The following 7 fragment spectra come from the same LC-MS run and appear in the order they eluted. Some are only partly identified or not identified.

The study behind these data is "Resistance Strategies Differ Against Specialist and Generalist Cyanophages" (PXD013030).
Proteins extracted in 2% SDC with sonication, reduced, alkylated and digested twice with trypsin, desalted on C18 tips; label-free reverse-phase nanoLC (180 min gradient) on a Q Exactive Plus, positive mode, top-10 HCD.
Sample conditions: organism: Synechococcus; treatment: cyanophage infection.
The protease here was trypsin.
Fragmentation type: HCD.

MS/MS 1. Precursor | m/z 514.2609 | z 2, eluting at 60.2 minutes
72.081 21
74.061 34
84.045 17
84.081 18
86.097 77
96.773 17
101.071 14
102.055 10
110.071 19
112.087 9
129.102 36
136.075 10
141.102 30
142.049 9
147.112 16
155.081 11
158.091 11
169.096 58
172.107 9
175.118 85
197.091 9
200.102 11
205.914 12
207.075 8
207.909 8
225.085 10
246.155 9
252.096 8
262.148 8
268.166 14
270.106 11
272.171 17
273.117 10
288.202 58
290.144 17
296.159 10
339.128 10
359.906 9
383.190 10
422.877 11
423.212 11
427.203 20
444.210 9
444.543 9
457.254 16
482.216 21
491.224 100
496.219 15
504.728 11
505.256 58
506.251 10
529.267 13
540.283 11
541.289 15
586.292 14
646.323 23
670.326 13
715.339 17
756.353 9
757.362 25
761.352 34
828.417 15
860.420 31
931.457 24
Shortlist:
  QALEQ[+0.9840]GQPR - very likely
Mass error: -2.1 ppm; Cleavages seen: 6 of 8; Residues the ladder does not order: Q1-A2, G6-Q7
Fragment matches: 175.118 is y1, 86.097 is immonium L/I, 505.256 is prec-H2O^2+, 272.171 is y2, 84.045 is immonium E-H2O, 715.339 is y6, 457.254 is y4, 828.417 is y7, 101.071 is a1, 586.292 is y5, 158.091 is y1-NH3, 200.102 is b2, 102.055 is immonium E, 296.159 is b3-NH3, 112.087 is immonium R-NH3, 756.353 is b7, 172.107 is a2

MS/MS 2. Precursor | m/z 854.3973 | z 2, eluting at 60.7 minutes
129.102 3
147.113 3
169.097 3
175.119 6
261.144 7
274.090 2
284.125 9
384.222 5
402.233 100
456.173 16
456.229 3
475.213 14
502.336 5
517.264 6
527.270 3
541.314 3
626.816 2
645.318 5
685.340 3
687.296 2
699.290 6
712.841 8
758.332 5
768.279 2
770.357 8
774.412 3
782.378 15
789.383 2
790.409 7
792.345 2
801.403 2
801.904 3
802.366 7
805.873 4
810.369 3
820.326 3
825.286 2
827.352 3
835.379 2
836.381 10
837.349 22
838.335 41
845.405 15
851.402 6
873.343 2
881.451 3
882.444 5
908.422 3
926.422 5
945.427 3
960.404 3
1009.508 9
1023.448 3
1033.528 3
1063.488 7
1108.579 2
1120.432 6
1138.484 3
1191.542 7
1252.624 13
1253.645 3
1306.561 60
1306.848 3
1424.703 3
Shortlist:
  PADGDGSVQVHQDPGTK - near certain
Mass error: -3.5 ppm; Cleavages seen: 12 of 16; Residues the ladder does not order: G4-D5, G6-S7, P14-T16
Fragment matches: 402.233 is y4, 1306.561 is b13, 456.173 is b5, 845.405 is prec-H2O^2+, 782.378 is y7, 1252.624 is y12, 1009.508 is y9, 284.125 is b3, 712.841 is y14^2+, 770.357 is y15^2+, 1191.542 is b12, 1063.488 is b11, 517.264 is y5, 699.290 is b8, 926.422 is b10, 645.318 is y6, 384.222 is y4-H2O, 805.873 is y16^2+, 827.352 is b9, 881.451 is y8, 129.102 is y1-H2O, 147.113 is y1, 169.097 is b2, 908.422 is b10-H2O, 1108.579 is y10, 626.816 is y12^2+

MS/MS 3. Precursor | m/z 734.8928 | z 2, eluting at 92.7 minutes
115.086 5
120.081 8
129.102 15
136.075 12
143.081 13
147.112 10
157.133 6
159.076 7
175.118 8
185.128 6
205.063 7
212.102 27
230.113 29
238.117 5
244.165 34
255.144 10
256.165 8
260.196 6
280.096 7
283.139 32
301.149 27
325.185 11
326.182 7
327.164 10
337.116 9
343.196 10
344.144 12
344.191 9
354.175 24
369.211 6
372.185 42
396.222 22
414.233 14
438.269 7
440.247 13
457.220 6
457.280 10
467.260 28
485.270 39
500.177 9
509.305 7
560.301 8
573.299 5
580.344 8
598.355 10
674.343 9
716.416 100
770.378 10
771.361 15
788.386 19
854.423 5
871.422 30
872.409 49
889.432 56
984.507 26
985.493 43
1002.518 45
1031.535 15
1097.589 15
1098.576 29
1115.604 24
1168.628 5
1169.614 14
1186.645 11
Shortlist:
  AASAALIT[-18.0106]NTNSQPK - likely
Fragment matches: 372.185 is b5, 485.270 is b6, 244.165 is y2, 283.139 is b4-H2O, 871.422 is y8, 230.113 is b3, 467.260 is b6-H2O, 212.102 is b3-H2O, 301.149 is b4, 984.507 is y9, 354.175 is b5-H2O, 788.386 is y7, 129.102 is y1-H2O, 1097.589 is y10, 771.361 is y7-NH3, 143.081 is b2, 147.112 is y1, 598.355 is b7, 770.378 is y7-H2O, 343.196 is internal-SAAL, 344.191 is a5, 674.343 is y6, 580.344 is b7-H2O, 256.165 is internal-AAL, 159.076 is internal-AS, 185.128 is internal-AL, 157.133 is internal-AL-CO, 573.299 is y5, 1168.628 is y11, 115.086 is a2

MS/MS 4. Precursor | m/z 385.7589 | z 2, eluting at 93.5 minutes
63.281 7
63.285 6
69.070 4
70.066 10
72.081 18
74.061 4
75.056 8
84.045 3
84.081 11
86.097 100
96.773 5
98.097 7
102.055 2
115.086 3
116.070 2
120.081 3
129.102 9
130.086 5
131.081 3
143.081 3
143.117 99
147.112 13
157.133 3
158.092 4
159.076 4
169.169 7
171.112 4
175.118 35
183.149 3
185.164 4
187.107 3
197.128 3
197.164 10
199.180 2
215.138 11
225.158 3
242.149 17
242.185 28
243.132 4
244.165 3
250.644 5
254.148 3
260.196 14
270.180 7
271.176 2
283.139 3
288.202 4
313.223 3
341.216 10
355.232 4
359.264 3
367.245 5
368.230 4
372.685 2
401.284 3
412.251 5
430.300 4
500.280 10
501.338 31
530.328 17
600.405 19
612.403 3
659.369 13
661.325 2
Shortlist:
  [+57.0215]-IVAAVIK - very likely
Mass error: -3.8 ppm; Cleavages seen: 6 of 6; Residues the ladder does not order: none
Fragment matches: 86.097 is immonium L/I, 143.117 is a1, 501.338 is y5, 242.185 is a2, 600.405 is y6, 72.081 is immonium V, 242.149 is internal-VAA, 260.196 is y2, 147.112 is y1, 84.081 is immonium K-NH3, 341.216 is b3, 129.102 is y1-H2O, 270.180 is b2, 130.086 is y1-NH3, 412.251 is b4, 430.300 is y4, 171.112 is b1, 355.232 is internal-AAVI, 115.086 is internal-AA-CO, 313.223 is a3, 143.081 is internal-AA, 359.264 is y3

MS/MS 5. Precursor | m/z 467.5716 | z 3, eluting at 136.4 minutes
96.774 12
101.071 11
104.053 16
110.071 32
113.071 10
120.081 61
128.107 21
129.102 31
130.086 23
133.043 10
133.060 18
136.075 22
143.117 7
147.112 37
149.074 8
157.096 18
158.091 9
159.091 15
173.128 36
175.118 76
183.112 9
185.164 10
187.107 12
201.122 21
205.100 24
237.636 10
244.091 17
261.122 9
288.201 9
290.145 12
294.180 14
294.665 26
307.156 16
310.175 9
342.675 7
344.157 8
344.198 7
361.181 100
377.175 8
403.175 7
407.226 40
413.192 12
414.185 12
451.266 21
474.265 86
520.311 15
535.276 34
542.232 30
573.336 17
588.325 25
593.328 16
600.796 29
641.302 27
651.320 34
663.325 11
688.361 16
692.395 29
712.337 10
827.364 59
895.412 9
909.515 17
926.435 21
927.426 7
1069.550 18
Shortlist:
  VTMC[+57.0215]GK[+57.0215]FLPYK - likely
Fragment matches: 120.081 is immonium F, 407.226 is y3, 147.112 is y1, 173.128 is a2, 535.276 is y8^2+, 651.320 is y10^2+, 129.102 is y1-H2O, 600.796 is y9^2+, 130.086 is y1-NH3, 136.075 is immonium Y, 201.122 is b2, 1069.550 is y8, 909.515 is y7, 104.053 is immonium M, 520.311 is y4, 133.043 is immonium C(cam), 183.112 is b2-H2O, 310.175 is y2, 403.175 is internal-C[+57.0215]GK[+57.0215]

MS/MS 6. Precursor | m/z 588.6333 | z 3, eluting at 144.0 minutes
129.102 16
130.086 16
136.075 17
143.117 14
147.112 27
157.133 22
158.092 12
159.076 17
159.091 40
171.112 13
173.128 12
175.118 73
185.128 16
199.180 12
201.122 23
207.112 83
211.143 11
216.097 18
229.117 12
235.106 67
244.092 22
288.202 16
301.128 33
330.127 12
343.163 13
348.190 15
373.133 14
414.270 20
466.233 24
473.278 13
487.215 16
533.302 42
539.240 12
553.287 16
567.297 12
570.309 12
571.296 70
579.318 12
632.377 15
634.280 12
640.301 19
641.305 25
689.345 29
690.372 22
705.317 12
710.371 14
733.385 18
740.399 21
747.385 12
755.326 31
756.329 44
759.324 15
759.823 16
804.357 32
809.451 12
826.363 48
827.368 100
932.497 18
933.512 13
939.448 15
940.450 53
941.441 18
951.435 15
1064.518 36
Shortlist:
  DTTTIVAEGNEVAVSTR isolated at M+1 - toss-up
Fragment matches: 175.118 is y1, 533.302 is y5, 932.497 is y9, 632.377 is y6, 158.092 is y1-NH3

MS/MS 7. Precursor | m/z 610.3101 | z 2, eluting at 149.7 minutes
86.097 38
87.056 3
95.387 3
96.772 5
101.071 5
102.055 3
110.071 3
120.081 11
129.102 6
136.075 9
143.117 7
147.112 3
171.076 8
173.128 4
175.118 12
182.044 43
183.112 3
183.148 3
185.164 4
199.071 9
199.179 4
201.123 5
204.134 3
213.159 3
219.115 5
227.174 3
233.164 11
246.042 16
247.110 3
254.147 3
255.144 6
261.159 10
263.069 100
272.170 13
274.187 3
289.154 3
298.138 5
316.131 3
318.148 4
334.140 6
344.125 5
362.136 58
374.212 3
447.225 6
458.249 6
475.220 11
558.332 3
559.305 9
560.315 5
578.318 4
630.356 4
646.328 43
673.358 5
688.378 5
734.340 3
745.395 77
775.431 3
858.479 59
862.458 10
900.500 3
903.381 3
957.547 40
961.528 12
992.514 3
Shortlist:
  SIC[+57.0215]LVEDQVR isolated at M+1 - very likely
Cleavages seen: 6 of 9; Residues the ladder does not order: S1-I2, E6-Q8
Fragment matches: 745.395 is y6, 858.479 is y7, 646.328 is y5, 86.097 is immonium L/I, 175.118 is y1, 201.123 is b2, 101.071 is immonium Q, 173.128 is a2, 274.187 is y2, 102.055 is immonium E, 183.112 is b2-H2O